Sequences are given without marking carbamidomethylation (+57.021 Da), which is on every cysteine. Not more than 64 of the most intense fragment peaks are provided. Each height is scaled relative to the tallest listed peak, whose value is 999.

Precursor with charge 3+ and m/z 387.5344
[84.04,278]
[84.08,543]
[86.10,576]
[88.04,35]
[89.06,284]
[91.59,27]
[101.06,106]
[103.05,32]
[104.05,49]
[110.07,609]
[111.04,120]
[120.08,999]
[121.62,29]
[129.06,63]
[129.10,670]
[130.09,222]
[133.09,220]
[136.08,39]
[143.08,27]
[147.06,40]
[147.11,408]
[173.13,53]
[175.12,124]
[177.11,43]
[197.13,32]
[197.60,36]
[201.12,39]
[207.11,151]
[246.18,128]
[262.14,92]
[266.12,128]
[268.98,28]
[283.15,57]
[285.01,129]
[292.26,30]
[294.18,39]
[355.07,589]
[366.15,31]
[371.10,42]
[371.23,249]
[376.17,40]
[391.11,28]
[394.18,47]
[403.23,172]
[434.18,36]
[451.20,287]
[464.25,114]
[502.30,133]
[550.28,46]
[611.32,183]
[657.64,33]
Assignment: HQQGVFSMVK (0.99)
Mods: none; Chemical formula: C51H81N15O14S; Theoretical neutral mass: 1159.5808 Da; Mass error: +0.5 ppm; Explained intensity: 57%; Bond coverage: 7 of 9; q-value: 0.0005; Species: Helicobacter pylori; Stretches of unproven order: H1-Q2, S7-M8
Ions assigned:
  84.04 immonium Q-NH3
  84.08 immonium K-NH3
  104.05 immonium M
  110.07 immonium H
  120.08 immonium F
  129.10 y1-H2O
  130.09 y1-NH3
  147.11 y1
  197.60 b3^2+
  246.18 y2
  266.12 b2
  366.15 FSM internal
  376.17 b3-H2O
  394.18 b3
  434.18 b4-NH3
  451.20 b4
  464.25 y4
  550.28 b5
  611.32 y5

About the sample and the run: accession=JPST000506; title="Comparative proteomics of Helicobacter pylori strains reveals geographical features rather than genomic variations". Recorded for this sample: organism: Helicobacter pylori. Digest: trypsin.